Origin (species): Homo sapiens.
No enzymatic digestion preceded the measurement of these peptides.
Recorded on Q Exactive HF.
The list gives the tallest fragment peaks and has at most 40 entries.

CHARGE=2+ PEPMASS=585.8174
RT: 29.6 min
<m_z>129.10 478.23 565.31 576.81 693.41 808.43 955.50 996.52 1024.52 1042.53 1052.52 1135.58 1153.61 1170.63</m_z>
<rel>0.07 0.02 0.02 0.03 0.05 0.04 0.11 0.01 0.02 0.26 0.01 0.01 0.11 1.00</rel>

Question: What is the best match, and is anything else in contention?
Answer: KSFDKNLYR
P(correct): 99%
Competing matches: nothing close

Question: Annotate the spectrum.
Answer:
b4: 478.23
y4: 565.31
parent-H2O++: 576.81
y5: 693.41
y6: 808.43
y7: 955.50
b8: 996.52
y8-H2O: 1024.52
y8: 1042.53
parent: 1170.63

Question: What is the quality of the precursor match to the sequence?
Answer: Calc. m/z 585.8169, error +0.8 ppm.